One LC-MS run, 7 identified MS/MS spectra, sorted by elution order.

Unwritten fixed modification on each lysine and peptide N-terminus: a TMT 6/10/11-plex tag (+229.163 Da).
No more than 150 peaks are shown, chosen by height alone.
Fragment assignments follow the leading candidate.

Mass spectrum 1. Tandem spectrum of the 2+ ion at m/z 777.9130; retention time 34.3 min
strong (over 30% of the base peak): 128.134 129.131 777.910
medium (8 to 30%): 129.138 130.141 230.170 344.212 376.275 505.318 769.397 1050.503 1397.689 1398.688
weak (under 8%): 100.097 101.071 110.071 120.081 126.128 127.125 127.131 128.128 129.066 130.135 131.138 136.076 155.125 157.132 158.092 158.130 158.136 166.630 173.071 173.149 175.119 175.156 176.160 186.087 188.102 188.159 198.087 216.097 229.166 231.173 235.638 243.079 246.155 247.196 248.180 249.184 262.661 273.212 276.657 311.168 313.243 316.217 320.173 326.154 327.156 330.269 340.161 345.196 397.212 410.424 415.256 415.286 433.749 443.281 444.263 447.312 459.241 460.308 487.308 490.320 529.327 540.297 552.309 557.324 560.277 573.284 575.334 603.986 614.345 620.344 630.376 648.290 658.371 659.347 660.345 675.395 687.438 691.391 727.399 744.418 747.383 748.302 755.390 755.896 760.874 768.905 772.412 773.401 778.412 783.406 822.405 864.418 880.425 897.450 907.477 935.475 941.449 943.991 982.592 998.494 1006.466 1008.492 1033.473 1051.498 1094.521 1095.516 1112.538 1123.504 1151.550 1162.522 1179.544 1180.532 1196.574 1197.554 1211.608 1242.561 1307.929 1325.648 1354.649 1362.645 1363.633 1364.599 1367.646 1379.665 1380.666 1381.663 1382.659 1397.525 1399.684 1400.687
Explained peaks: y(1) = 376.275, y(2) = 505.318, y(3) = 620.344, y(4) = 783.406, y(5) = 897.450, y(6) = 998.494, y(7) = 1112.538, y(8) = 1211.608, b(1) = 344.212, b(2) = 443.281, b(3) = 557.324, b(4) = 658.371, b(5) = 772.412, b(6) = 935.475, b(7) = 1050.503, b(8) = 1179.544, y(2)-H2O = 487.308, y(5)-NH3 = 880.425, y(7)-H2O = 1094.521, b(3)-NH3 = 540.297, b(5)-NH3 = 755.390, b(7)-NH3 = 1033.473, b(8)-NH3 = 1162.522, a(1) = 316.217, a(2) = 415.286, a(3) = 529.327, a(4) = 630.376, a(5) = 744.418, a(6) = 907.477, a(8) = 1151.550, p-H2O^2+ = 768.905, p-NH3^2+ = 769.397, p^2+ = 777.910, int. NT-CO = 188.102, int. NT-H2O = 198.087, int. NT = 216.097, imm(Y) = 136.076, tag ion = 230.170, reporter = 126.128, reporter = 127.125, reporter = 127.131, reporter = 128.128, reporter = 128.134, reporter = 129.131, reporter = 129.138, reporter = 130.135, reporter = 130.141, reporter = 131.138, tag ion isotope = 231.173, p^2+ isotope = 778.412, b(7) isotope = 1051.498, y(7)-H2O isotope = 1095.516
ID: NVNTNYDEK (firm)
Chemical formula: C61[13C]8H109N15[15N]2O23
Species: Plasmodium falciparum
Residues whose order the peaks leave open: none

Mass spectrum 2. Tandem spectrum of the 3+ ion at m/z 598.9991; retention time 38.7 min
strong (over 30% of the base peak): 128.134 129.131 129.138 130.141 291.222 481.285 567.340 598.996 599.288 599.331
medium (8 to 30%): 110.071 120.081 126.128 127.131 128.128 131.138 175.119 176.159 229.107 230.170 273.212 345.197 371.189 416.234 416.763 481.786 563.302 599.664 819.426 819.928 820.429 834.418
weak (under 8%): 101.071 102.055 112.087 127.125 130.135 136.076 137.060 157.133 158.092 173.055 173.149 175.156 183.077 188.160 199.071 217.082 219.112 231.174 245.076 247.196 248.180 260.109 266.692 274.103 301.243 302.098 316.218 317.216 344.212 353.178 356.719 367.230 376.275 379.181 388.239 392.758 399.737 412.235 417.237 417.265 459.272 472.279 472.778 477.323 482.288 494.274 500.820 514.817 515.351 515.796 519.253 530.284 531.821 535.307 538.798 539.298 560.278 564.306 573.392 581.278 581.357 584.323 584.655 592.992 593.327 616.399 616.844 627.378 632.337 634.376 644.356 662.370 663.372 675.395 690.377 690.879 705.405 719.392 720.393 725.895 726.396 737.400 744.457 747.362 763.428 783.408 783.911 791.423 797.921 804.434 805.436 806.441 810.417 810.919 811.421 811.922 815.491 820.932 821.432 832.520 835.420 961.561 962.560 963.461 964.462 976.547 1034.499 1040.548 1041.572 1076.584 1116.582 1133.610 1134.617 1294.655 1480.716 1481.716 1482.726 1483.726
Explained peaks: y(1) = 175.119, y(2)^2+ = 266.692, y(3)^2+ = 317.216, y(5) = 832.520, y(5)^2+ = 416.763, y(6) = 961.561, y(6)^2+ = 481.285, y(7) = 1076.584, y(7)^2+ = 538.798, y(8) = 1133.610, y(9)^2+ = 616.844, y(10)^2+ = 690.377, y(11)^2+ = 725.895, b(1) = 345.197, b(2) = 416.234, b(3) = 563.302, b(4) = 662.370, b(5) = 719.392, b(6) = 834.418, b(7) = 963.461, b(8) = 1034.499, y(1)-NH3 = 158.092, y(2)-NH3 = 515.351, y(3)-NH3 = 616.399, y(4)-NH3 = 744.457, y(5)-NH3 = 815.491, y(6)-H2O^2+ = 472.279, y(7)-NH3^2+ = 530.284, y(8)-NH3 = 1116.582, b(4)-H2O = 644.356, a(2) = 388.239, a(3) = 535.307, a(4) = 634.376, p-H2O^3+ = 592.992, p^3+ = 598.996, int. GDE = 302.098, imm(Q) = 101.071, imm(E) = 102.055, imm(R-NH3) = 112.087, imm(F) = 120.081, tag ion = 230.170, reporter = 126.128, reporter = 127.125, reporter = 127.131, reporter = 128.128, reporter = 128.134, reporter = 129.131, reporter = 129.138, reporter = 130.135, reporter = 130.141, reporter = 131.138, tag ion isotope = 231.174, b(2) isotope = 417.237, y(5)^2+ isotope = 417.265, y(6)-H2O^2+ isotope = 472.778, y(6)^2+ isotope = 481.786, y(6)^2+ 2nd isotope = 482.288, y(7)^2+ isotope = 539.298, b(3) isotope = 564.306, p-H2O^3+ isotope = 593.327, p^3+ isotope = 599.331, p^3+ 2nd isotope = 599.664, b(4) isotope = 663.372, y(10)^2+ isotope = 690.879, b(5) isotope = 720.393, y(11)^2+ isotope = 726.396, b(6) isotope = 835.420, y(6) isotope = 962.560, b(7) isotope = 964.462, y(8) isotope = 1134.617
ID: DAFVGDEAQTKR (firm)
Chemical formula: C72[13C]8H129N19[15N]2O25
Species: Plasmodium falciparum
Residues whose order the peaks leave open: none

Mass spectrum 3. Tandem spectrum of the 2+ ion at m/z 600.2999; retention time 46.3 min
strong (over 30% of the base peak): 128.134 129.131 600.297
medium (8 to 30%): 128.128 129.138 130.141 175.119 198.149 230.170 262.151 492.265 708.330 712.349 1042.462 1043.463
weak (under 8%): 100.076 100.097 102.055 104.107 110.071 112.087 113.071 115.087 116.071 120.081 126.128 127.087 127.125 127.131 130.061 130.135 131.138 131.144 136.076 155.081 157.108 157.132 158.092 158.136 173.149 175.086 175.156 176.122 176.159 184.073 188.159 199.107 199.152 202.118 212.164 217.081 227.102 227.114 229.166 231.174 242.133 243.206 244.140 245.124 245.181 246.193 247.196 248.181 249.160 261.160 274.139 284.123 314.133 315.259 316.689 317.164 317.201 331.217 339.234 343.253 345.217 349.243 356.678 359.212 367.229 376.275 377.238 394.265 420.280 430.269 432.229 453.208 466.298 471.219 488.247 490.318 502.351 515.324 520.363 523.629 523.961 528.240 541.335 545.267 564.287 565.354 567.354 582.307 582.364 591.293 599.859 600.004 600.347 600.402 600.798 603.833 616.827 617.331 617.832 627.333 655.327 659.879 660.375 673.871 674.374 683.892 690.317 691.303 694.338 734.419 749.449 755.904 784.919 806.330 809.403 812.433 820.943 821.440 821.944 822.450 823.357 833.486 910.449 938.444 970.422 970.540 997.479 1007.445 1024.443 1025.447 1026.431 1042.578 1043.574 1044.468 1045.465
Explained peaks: y(1) = 175.119, y(2) = 262.151, y(4) = 488.247, y(5) = 545.267, y(6) = 708.330, y(7) = 823.357, b(1) = 377.238, b(2) = 492.265, b(3) = 655.327, b(4) = 712.349, b(5) = 809.403, b(6) = 938.444, y(1)-H2O = 157.108, y(1)-NH3 = 158.092, y(2)-H2O = 244.140, y(2)-NH3 = 245.124, y(4)-NH3 = 471.219, y(5)-NH3 = 528.240, y(6)-H2O = 690.317, y(6)-NH3 = 691.303, y(7)-NH3 = 806.330, b(4)-H2O = 694.338, a(1) = 349.243, a(3) = 627.333, a(6) = 910.449, p-H2O^2+ = 591.293, p^2+ = 600.297, int. GP-CO = 127.087, int. GP = 155.081, int. PE-CO = 199.107, int. ES = 217.081, int. PE = 227.102, int. GPE = 284.123, int. PES = 314.133, imm(E) = 102.055, imm(R-NH3) = 112.087, imm(F) = 120.081, imm(Y) = 136.076, tag ion = 230.170, reporter = 126.128, reporter = 127.125, reporter = 127.131, reporter = 128.128, reporter = 128.134, reporter = 129.131, reporter = 129.138, reporter = 130.135, reporter = 130.141, reporter = 131.138, reporter = 131.144, y(1) isotope = 176.122, tag ion isotope = 231.174, p^2+ isotope = 600.798
ID: FDYGPESR (firm)
Chemical formula: C51[13C]4H79N12[15N]O17
Species: Plasmodium falciparum
Residues whose order the peaks leave open: none

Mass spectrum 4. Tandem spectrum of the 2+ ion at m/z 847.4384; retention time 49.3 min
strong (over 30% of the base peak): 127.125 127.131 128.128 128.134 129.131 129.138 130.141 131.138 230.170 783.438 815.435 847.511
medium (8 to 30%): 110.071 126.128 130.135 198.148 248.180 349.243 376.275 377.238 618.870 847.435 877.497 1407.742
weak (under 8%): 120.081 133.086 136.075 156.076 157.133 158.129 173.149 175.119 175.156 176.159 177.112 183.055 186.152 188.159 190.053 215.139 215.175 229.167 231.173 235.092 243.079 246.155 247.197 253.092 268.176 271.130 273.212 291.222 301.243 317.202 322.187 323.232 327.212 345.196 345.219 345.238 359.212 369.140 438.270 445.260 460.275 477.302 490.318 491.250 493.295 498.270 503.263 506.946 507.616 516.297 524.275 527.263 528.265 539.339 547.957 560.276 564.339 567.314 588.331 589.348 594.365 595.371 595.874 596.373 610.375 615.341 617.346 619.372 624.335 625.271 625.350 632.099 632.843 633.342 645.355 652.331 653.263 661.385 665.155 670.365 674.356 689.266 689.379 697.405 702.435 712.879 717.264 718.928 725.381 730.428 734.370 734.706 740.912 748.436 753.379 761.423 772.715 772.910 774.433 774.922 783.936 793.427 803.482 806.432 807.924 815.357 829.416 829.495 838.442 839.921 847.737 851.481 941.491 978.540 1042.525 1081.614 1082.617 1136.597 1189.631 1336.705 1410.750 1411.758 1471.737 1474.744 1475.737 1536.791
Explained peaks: y(1) = 376.275, y(2) = 539.339, y(3) = 610.375, y(4) = 697.405, y(6) = 941.491, b(1) = 377.238, b(2) = 524.275, b(3) = 652.331, b(4) = 753.379, y(6)-CH4SO = 877.497, y(7)-CH4SO = 978.540, b(2)-CH4SO = 460.275, b(3)-CH4SO = 588.331, b(4)-CH4SO = 689.379, a(1) = 349.243, a(3) = 624.335, a(4) = 725.381, p-CH4SO^2+ = 815.435, p^2+ = 847.435, imm(F) = 120.081, imm(Y) = 136.075, tag ion = 230.170, reporter = 126.128, reporter = 127.125, reporter = 127.131, reporter = 128.128, reporter = 128.134, reporter = 129.131, reporter = 129.138, reporter = 130.135, reporter = 130.141, reporter = 131.138, tag ion isotope = 231.173
ID: FM(ox)QTPM(ox)SAYK (good)
Chemical formula: C70[13C]8H122N14[15N]2O21S2
Residues whose order the peaks leave open: P5-M6

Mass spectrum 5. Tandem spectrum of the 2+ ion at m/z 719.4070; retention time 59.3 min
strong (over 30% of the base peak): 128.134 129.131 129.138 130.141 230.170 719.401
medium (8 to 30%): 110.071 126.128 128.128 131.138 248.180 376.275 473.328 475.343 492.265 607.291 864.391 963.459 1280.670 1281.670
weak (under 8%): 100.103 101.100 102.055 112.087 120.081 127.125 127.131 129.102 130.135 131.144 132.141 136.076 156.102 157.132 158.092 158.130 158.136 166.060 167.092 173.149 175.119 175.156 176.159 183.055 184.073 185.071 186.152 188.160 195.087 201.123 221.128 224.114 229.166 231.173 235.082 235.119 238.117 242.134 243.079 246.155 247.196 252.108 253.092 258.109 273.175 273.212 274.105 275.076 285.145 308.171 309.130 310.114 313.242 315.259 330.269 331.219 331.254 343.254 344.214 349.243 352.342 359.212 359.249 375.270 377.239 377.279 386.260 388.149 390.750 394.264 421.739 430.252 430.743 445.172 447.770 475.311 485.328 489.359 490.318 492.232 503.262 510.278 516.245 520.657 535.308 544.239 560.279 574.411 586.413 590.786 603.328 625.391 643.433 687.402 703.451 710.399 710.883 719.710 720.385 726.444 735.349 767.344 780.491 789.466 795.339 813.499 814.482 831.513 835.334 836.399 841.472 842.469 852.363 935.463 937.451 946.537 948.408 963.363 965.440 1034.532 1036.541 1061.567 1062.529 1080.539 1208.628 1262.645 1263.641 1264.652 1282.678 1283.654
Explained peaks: y(1) = 376.275, y(2) = 475.343, y(3) = 574.411, y(4) = 703.451, y(5) = 831.513, y(6) = 946.537, y(7) = 1061.567, b(1) = 377.239, b(2) = 492.265, b(3) = 607.291, b(4) = 735.349, b(5) = 864.391, b(6) = 963.459, b(7) = 1062.529, y(1)-NH3 = 359.249, y(5)-H2O = 813.499, y(5)-NH3 = 814.482, a(1) = 349.243, a(5) = 836.399, a(6) = 935.463, a(7) = 1034.532, p-H2O^2+ = 710.399, p-NH3^2+ = 710.883, p^2+ = 719.401, imm(E) = 102.055, imm(F) = 120.081, tag ion = 230.170, reporter = 126.128, reporter = 127.125, reporter = 127.131, reporter = 128.128, reporter = 128.134, reporter = 129.131, reporter = 129.138, reporter = 130.135, reporter = 130.141, reporter = 131.138, reporter = 131.144, reporter isotope = 132.141, tag ion isotope = 231.173, y(1) isotope = 377.279
ID: FDDQEVVK (firm)
Chemical formula: C59[13C]8H106N12[15N]2O20
Species: Plasmodium falciparum
Residues whose order the peaks leave open: none

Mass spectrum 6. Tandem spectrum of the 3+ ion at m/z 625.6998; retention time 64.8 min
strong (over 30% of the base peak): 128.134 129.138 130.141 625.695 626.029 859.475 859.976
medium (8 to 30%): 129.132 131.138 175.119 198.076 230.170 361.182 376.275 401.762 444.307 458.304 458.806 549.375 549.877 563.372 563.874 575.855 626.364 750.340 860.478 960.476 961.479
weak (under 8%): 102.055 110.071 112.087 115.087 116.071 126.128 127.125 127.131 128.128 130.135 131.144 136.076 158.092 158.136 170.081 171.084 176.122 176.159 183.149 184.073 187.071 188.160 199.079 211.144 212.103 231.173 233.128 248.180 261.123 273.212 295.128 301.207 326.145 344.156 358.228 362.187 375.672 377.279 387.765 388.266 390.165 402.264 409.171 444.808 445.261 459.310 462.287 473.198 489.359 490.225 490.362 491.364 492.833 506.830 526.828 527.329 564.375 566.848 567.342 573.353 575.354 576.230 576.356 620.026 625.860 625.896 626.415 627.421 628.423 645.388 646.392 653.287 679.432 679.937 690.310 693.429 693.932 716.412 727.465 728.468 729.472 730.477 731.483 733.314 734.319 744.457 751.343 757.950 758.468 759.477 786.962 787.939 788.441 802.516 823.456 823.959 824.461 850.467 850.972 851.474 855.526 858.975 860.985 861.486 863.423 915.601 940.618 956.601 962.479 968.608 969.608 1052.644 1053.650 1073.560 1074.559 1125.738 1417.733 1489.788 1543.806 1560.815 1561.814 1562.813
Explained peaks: y(1) = 175.119, y(3) = 361.182, y(4) = 490.225, y(5) = 653.287, y(6) = 750.340, y(6)^2+ = 375.672, y(7) = 863.423, y(8) = 960.476, y(9) = 1073.560, y(12)^2+ = 787.939, b(1) = 301.207, b(2) = 358.228, b(3) = 445.261, b(4) = 802.516, b(4)^2+ = 401.762, b(5) = 915.601, b(5)^2+ = 458.304, b(6)^2+ = 506.830, b(7) = 1125.738, b(7)^2+ = 563.372, b(9)^2+ = 693.429, b(10)^2+ = 757.950, y(1)-NH3 = 158.092, y(3)-NH3 = 344.156, y(4)-NH3 = 473.198, y(6)-NH3 = 733.314, a(1) = 273.212, p-NH3^3+ = 620.026, p^3+ = 625.695, int. PYE = 390.165, int. PYEGE = 576.230, imm(E) = 102.055, imm(R-NH3) = 112.087, imm(Y) = 136.076, tag ion = 230.170, reporter = 126.128, reporter = 127.125, reporter = 127.131, reporter = 128.128, reporter = 128.134, reporter = 129.132, reporter = 129.138, reporter = 130.135, reporter = 130.141, reporter = 131.138, reporter = 131.144, y(1) isotope = 176.122, tag ion isotope = 231.173, y(3) isotope = 362.187, b(4)^2+ isotope = 402.264, b(5)^2+ isotope = 458.806, b(5)^2+ 2nd isotope = 459.310, b(7)^2+ isotope = 563.874, b(7)^2+ 2nd isotope = 564.375, b(9)^2+ isotope = 693.932, y(6)-NH3 isotope = 734.319, y(6) isotope = 751.343, y(12)^2+ isotope = 788.441, y(8) isotope = 961.479, y(8) 2nd isotope = 962.479, y(9) isotope = 1074.559
ID: AGSKIPLPYEGER (firm)
Chemical formula: C79[13C]8H141N19[15N]2O24
Species: Plasmodium falciparum
Residues whose order the peaks leave open: G11-E12

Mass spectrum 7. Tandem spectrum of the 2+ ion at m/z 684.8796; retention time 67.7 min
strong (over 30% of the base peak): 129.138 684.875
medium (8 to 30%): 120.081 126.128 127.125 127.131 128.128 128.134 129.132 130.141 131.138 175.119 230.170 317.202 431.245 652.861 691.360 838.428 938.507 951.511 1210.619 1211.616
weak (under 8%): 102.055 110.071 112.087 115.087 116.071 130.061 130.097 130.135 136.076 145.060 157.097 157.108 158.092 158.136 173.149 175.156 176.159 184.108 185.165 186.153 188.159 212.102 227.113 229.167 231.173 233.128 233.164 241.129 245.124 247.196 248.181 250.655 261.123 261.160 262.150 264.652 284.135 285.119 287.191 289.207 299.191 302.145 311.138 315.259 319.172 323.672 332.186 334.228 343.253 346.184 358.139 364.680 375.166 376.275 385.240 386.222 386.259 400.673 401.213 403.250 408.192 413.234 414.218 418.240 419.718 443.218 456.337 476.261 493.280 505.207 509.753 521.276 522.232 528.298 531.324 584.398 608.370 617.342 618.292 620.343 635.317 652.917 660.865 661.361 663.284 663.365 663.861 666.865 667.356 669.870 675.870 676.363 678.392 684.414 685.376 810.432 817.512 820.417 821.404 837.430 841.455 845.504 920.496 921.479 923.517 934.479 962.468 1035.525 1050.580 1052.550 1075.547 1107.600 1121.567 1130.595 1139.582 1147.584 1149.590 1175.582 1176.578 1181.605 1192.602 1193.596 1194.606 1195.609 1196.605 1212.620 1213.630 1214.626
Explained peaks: y(1) = 175.119, y(2) = 262.150, y(3) = 319.172, y(4) = 418.240, y(5) = 531.324, y(6) = 678.392, y(7) = 841.455, y(8) = 938.507, y(9) = 1052.550, b(1) = 317.202, b(2) = 431.245, b(3) = 528.298, b(4) = 691.360, b(5) = 838.428, b(6) = 951.511, b(7) = 1050.580, b(8) = 1107.600, y(1)-H2O = 157.108, y(1)-NH3 = 158.092, y(2)-NH3 = 245.124, y(3)-NH3 = 302.145, y(4)-NH3 = 401.213, y(8)-H2O = 920.496, y(8)-NH3 = 921.479, y(9)-NH3 = 1035.525, b(2)-H2O = 413.234, b(2)-NH3 = 414.218, b(5)-H2O = 820.417, b(5)-NH3 = 821.404, b(6)-NH3 = 934.479, a(1) = 289.207, a(2) = 403.250, a(4) = 663.365, a(5) = 810.432, a(6) = 923.517, p-H2O^2+ = 675.870, p-NH3^2+ = 676.363, p^2+ = 684.875, int. GS = 145.060, int. VG = 157.097, int. NP-CO = 184.108, int. NP = 212.102, int. PY-CO = 233.128, int. FI-CO = 233.164, int. PY = 261.123, int. FI = 261.160, int. YF = 311.138, int. NPY = 375.166, int. PYF = 408.192, int. PYFI = 521.276, int. NPYF = 522.232, int. PYFIV = 620.343, imm(R-NH3) = 112.087, imm(F) = 120.081, imm(Y) = 136.076, tag ion = 230.170, reporter = 126.128, reporter = 127.125, reporter = 127.131, reporter = 128.128, reporter = 128.134, reporter = 129.132, reporter = 129.138, reporter = 130.135, reporter = 130.141, reporter = 131.138, tag ion isotope = 231.173, p^2+ isotope = 685.376
ID: SNPYFIVGSR (firm)
Chemical formula: C60[13C]4H98N15[15N]O17
Residues whose order the peaks leave open: none

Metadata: Sample source (organism): Plasmodium falciparum. Schizont-stage infected erythrocytes purified, lysed; streptavidin pull-down of biotinylated proteins, on-bead trypsin digestion, TMT6plex labelling and pooling; nanoLC C18 (HSS T3), Q Exactive Plus, positive DDA. The sample: material: schizont-infected erythrocytes; genotype: PfAIP-2xFKBP-GFP with mCherry-FRB-BirA* ligase; extract: streptavidin enrichment of biotinylated proteins; method: TMT labelling, nanoLC-MS/MS Q Exactive Plus, positive DDA; mixed samples: rapalog-treated and untreated. The digest was prepared with trypsin.